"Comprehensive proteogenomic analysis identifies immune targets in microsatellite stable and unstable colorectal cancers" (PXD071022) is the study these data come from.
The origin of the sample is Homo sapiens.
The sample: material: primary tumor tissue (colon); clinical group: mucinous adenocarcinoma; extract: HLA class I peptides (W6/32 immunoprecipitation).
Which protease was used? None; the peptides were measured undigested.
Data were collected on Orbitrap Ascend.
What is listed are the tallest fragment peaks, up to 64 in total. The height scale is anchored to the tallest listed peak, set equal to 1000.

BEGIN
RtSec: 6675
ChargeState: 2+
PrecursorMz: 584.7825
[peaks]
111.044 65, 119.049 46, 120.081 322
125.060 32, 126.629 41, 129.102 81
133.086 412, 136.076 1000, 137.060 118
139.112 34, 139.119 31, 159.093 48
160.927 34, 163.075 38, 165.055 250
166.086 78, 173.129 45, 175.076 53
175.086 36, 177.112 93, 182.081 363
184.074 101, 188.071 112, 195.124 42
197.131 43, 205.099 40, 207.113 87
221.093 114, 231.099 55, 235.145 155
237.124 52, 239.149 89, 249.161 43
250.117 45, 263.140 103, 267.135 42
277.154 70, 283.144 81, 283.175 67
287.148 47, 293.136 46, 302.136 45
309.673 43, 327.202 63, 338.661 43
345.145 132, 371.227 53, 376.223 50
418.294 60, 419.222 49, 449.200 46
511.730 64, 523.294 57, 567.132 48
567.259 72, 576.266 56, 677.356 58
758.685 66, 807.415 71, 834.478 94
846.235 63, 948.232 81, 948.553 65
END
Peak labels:
  120.081 immonium F
  136.076 immonium Y
  182.081 y1
  235.145 a2
  263.140 b2
  302.136 int. TEA
  345.145 y2
  376.223 b3
  523.294 b4
  576.266 p-NH3 2+
Possible identities:
1. VYLFTEAYY [99%]
Calculated monoisotopic mass: 1167.5488 Da | Error: +1.4 ppm | Share of listed intensity explained: 38% | Species: Homo sapiens | Order not shown by the fragments: V1-Y2, T5-A7